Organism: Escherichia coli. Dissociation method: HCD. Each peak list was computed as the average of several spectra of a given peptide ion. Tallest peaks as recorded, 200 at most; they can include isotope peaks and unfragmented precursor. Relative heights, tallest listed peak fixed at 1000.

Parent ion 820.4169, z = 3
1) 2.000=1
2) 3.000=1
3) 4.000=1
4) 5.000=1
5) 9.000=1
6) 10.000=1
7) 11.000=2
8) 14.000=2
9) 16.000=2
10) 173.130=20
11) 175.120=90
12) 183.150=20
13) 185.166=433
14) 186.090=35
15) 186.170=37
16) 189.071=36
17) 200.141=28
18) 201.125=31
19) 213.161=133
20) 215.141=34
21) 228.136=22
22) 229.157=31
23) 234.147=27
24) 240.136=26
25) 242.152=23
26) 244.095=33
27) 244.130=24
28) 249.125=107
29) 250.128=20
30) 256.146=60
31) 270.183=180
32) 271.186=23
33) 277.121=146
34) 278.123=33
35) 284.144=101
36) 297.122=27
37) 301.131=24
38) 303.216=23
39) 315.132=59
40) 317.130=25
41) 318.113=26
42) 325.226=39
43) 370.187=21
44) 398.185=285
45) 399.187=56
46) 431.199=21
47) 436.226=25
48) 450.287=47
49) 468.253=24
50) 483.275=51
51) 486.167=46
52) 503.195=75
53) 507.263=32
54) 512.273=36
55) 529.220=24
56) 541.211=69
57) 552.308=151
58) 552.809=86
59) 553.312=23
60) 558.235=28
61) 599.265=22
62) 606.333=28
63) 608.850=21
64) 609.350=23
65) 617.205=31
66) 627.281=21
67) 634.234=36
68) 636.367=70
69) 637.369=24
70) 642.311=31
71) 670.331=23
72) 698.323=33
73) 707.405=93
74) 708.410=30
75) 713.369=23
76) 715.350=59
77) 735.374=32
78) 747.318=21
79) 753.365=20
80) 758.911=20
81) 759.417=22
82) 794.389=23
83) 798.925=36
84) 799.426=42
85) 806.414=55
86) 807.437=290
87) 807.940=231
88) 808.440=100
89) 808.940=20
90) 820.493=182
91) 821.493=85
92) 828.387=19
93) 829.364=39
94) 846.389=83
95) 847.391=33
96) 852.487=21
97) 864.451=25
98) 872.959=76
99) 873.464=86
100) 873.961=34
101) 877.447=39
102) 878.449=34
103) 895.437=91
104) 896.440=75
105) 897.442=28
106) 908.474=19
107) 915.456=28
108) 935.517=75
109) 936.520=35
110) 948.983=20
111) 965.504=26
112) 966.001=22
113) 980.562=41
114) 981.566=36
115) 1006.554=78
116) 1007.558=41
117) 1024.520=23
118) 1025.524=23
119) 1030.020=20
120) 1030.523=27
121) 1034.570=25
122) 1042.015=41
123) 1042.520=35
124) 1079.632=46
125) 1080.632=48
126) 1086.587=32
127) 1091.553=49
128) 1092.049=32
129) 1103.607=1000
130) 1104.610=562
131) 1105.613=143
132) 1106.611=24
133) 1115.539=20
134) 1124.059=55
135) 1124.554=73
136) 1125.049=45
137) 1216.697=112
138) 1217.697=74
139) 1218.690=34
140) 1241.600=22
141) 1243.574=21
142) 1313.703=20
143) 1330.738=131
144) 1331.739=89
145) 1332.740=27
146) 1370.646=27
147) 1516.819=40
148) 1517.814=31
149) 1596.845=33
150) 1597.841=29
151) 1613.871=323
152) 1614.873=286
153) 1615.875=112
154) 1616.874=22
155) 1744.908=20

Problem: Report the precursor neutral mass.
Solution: In daltons, 2458.229, from (m/z − 1.00728) × 3.

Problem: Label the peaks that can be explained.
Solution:
175.120 → y1
303.216 → y2
450.287 → y3
636.367 → y4
707.405 → y5
935.517 → y7
1006.554 → y8
1103.607 → y9
552.308 → y9²⁺
1216.697 → y10
608.850 → y10²⁺
1330.738 → y11
1516.819 → y12
758.911 → y12²⁺
1613.871 → y13
807.437 → y13²⁺
1744.908 → y14
872.959 → y14²⁺
908.474 → y15²⁺
965.504 → y16²⁺
1030.020 → y17²⁺
1124.059 → y19²⁺
213.161 → b2
270.183 → b3
715.350 → b7
846.389 → b8
1243.574 → b11
1086.587 → y9-NH3
1313.703 → y11-NH3
1596.845 → y13-NH3
798.925 → y13-NH3²⁺
864.451 → y14-NH3²⁺
1115.539 → y19-NH3²⁺
627.281 → b6-NH3
698.323 → b7-NH3
828.387 → b8-H2O
829.364 → b8-NH3
185.166 → a2
186.090 → int. NA
189.071 → int. GM
200.141 → int. NL-CO
228.136 → int. NL
244.095 → int. EN
256.146 → int. PW-CO
284.144 → int. PW
297.122 → int. ENA-H2O
301.131 → int. WN
315.132 → int. ENA
317.130 → int. NAM
318.113 → int. GME
398.185 → int. PWN
431.199 → int. IGME
468.253 → int. PADLA
529.220 → int. MPWN
186.170 → a2 13C
271.186 → b3 13C
399.187 → int. PWN 13C
552.809 → y9²⁺ 13C
553.312 → y9²⁺ 13C2
609.350 → y10²⁺ 13C
637.369 → y4 13C
708.410 → y5 13C
759.417 → y12²⁺ 13C
799.426 → y13-NH3²⁺ 13C
807.940 → y13²⁺ 13C
808.440 → y13²⁺ 13C2
808.940 → y13²⁺ 13C3
847.391 → b8 13C
873.464 → y14²⁺ 13C
873.961 → y14²⁺ 13C2
936.520 → y7 13C
966.001 → y16²⁺ 13C
1007.558 → y8 13C
1030.523 → y17²⁺ 13C
1104.610 → y9 13C
1105.613 → y9 13C2
1106.611 → y9 13C3
1124.554 → y19²⁺ 13C
1125.049 → y19²⁺ 13C2
1217.697 → y10 13C
1218.690 → y10 13C2
1331.739 → y11 13C
1332.740 → y11 13C2
1517.814 → y12 13C
1597.841 → y13-NH3 13C
1614.873 → y13 13C
1615.875 → y13 13C2
1616.874 → y13 13C3

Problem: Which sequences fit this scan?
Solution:
#1 VIGMENAMPWNLPADLAWFKR, probability 99%

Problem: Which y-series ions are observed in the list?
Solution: y1, y2, y3, y4, y5, y7, y8, y9, y10, y11, y12, y13, y14, y15, y16, y17 and y19.

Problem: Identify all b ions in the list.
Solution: b2, b3, b7, b8 and b11.

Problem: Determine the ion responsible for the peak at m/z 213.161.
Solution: The signal at m/z 213.161 is annotated b2: the first 2 residues (VI), charge 1+.